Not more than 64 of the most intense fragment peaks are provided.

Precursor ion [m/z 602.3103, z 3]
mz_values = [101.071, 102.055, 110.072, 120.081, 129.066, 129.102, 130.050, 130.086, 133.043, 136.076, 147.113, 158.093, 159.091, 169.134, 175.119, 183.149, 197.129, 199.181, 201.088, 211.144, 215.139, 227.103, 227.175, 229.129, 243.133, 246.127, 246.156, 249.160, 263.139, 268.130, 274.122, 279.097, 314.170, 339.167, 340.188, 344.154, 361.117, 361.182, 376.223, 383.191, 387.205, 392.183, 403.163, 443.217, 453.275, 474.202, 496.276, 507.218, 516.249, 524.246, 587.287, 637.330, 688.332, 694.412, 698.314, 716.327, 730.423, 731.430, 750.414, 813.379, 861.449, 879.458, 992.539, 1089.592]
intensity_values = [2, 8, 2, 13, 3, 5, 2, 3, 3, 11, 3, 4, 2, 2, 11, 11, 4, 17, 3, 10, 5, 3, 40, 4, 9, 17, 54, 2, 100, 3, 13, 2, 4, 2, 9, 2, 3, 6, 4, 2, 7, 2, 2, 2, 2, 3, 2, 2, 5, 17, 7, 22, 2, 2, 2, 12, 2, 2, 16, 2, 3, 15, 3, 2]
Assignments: 175.119 (y1 +R); 246.156 (y2 +A); 361.182 (y3 +D); 524.246 (y4 +Y); 637.330 (y5 +I); 750.414 (y6 +I); 879.458 (y7 +E); 992.539 (y8 +L); 1089.592 (y9 +P); 274.122 (b2 +C[Carbamidomethyl]I); 387.205 (b3 +I); 516.249 (b4 +E); 587.287 (b5 +A); 716.327 (b6 +E); 813.379 (b7 +P); 158.093 (y1-NH3); 229.129 (y2-NH3); 344.154 (y3-NH3); 507.218 (y4-NH3); 861.449 (y7-H2O); 698.314 (b6-H2O); 133.043 (a1); 246.127 (a2); 688.332 (a6); 183.149 (internal-PL-CO); 199.181 (internal-II-CO); 201.088 (internal-EA); 211.144 (internal-PL); 215.139 (internal-IE-CO); 227.103 (internal-EP); 227.175 (internal-II); 243.133 (internal-IE); 279.097 (internal-YD); 314.170 (internal-IEA); 340.188 (internal-EPL); 392.183 (internal-IYD); 443.217 (internal-IEAE); 102.055 (imm E); 136.076 (imm Y)
Suggested sequence: C[Carbamidomethyl]IIEAEPLEIIYDAR
Assignment confidence: 0.99
Theoretical neutral mass: 1803.9077 Da | Explained intensity: 68% | Cleavages seen: 13 of 14 | Precursor neutral mass: 1803.909 Da

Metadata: Organism: Homo sapiens. Conditions of this sample: material: ejaculated spermatozoa. Digestion of the proteins employed trypsin. Method used for fragmentation: HCD.